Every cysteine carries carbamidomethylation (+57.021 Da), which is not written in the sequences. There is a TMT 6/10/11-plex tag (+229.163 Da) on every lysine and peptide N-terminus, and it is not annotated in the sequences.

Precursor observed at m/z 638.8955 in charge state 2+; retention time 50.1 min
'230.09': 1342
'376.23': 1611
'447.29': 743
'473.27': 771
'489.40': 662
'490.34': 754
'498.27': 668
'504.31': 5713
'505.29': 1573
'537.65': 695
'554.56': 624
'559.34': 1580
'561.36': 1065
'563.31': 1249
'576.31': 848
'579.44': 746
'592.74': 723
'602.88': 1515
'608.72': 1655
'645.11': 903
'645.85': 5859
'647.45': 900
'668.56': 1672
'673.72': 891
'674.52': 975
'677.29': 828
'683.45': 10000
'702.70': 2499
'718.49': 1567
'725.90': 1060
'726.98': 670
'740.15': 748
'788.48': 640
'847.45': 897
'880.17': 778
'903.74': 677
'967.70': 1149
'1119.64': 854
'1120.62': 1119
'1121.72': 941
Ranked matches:
1. SIEAASLK: 0.99
Chemical formula: C51[13C]8H103N11[15N]2O17 | Precursor mass error: -3.1 ppm | Bond coverage: 6 of 7 | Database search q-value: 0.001 | Protein: Uncharacterized protein (PECAL_2P26860, A0A8J2SN95) | Residues: 179-186 | Protein's organism: Pelagomonas calceolata | Observed mass: 1275.776 Da
Matched peaks:
y(1): 376.23
y(2): 489.40
b(3): 559.34
y(3): 576.31
y(4): 647.45
b(5)-H2O: 683.45
y(5): 718.49
b(6): 788.48
y(6): 847.45

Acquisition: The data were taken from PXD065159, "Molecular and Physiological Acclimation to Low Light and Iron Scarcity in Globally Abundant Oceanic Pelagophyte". This sample is of Pelagomonas calceolata origin. Cell pellets lysed, proteins reduced, alkylated, trypsin digested, C18 desalted, TMT10plex labelled with pooled reference channels, five sets fractionated by high-pH C18 and analysed on an LTQ Orbitrap Velos. Recorded for this sample: strain: CCMP1756; material: cells; medium: Aquil synthetic seawater; mixed conditions: iron replete, deplete and resupply at high and low light, day and night, plus pooled reference; fraction: 10. The proteins underwent trypsin digestion. MS instrument: LTQ Orbitrap Velos | fragmentation: CID. The fragment scans are low resolution (about ±0.5 m/z).